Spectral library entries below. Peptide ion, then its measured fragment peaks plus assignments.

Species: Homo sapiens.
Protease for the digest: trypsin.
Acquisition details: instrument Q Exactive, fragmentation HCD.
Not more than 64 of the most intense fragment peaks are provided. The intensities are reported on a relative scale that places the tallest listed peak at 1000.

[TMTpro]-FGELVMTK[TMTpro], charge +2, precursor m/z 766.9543
101.0714,166
102.0555,107 (imm E)
104.0711,80
110.0717,156
120.0812,545 (imm F)
136.0760,403
141.1023,101
143.1182,248
144.0772,87
159.0920,109
167.0932,247
169.1339,91
175.1193,352
197.1289,178
201.1235,105
207.1133,101
230.1705,531
232.1778,160
233.1807,289
255.1458,95
269.1131,137
298.1036,96
300.1557,82 (GEL internal)
301.1148,90
305.2149,620 (intact tag)
311.1713,81
323.2249,209
388.2882,163
408.7689,89
418.2994,164
424.2892,191 (a1)
451.3205,1000 (y1)
452.2835,416 (b1)
509.3064,148 (b2)
522.3576,87
552.3688,350 (y2)
564.4040,87
610.3531,197 (a3)
638.3477,704 (b3)
666.4308,373
678.8675,209
683.4094,511 (y3)
687.4730,96
723.4368,125 (a4)
751.4324,629 (b4)
764.4000,167
782.4752,192 (y4)
791.4073,90
800.9240,115
814.9221,110
822.5035,118 (a5)
850.5006,619 (b5)
895.5612,111 (y5)
981.5376,169 (b6)
1081.6213,94 (y7)
1082.5931,81 (b7)
1196.5778,97
1199.5928,82
1200.5983,88
1201.6078,146
1371.7614,202
1372.7656,301
1375.7576,238
1376.7664,317
Confidence: very high